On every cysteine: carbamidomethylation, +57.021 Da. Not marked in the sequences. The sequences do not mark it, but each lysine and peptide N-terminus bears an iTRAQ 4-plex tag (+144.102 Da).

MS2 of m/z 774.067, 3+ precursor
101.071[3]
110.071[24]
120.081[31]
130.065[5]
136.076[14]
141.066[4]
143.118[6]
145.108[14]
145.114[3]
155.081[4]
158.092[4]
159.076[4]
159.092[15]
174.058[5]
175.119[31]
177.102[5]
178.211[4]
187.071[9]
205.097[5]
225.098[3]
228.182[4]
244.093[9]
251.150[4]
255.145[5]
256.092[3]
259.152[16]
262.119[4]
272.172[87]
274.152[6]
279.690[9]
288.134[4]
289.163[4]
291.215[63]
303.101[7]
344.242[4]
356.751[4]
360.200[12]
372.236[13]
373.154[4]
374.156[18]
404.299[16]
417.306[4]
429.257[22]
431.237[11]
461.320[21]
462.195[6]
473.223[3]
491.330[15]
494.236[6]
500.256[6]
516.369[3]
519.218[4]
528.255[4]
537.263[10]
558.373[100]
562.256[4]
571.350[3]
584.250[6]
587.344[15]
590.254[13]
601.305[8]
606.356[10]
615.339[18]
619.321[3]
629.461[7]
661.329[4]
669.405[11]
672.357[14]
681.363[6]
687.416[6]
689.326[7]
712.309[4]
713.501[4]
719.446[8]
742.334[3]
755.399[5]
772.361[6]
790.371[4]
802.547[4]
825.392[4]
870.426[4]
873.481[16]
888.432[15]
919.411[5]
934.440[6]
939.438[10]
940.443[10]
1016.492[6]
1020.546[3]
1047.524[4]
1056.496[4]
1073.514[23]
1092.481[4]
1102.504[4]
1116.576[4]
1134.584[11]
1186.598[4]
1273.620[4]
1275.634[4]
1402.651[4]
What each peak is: 291.215 y1, 404.299 y2, 461.320 y3, 558.373 y4, 279.690 y4²⁺, 687.416 y5, 873.481 y7, 1020.546 y8, 1134.584 y10, 259.152 b1, 372.236 b2, 429.257 b3, 615.339 b4, 672.357 b5, 888.432 b7, 1016.492 b8, 1073.514 b9, 1186.598 b10, 669.405 y5-H2O, 1116.576 y10-H2O, 755.399 b6-H2O, 870.426 b7-H2O, 1056.496 b9-NH3, 344.242 a2, 587.344 a4, 141.066 internal GT-H2O, 155.081 internal PG, 159.076 internal GT, 177.102 internal GF-CO, 187.071 internal GE, 205.097 internal GF, 244.093 internal DQ, 262.119 internal GGF, 101.071 immonium Q, 120.081 immonium F, 159.092 immonium W, 145.108 whole tag
Sequences that fit: {"NIGWGTDQGIGGFGEEPGIK": "99%"}
Monoisotopic mass: 2319.1739 Da
Matched intensity: 52%
Bond coverage: 16 of 19
Protein match: Immediate early response 3-interacting protein 1 (Ier3ip1, Q9CR20)
Taxon: Mus musculus
Order not shown by the fragments: T6-D7, G14-E15

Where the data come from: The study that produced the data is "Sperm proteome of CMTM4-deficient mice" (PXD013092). Source organism: Mus musculus. Sample conditions: material: sperm; itraq mix: Cmtm4 knockout and wild type. Protein digestion was performed with trypsin. The instrument in this experiment was Q Exactive.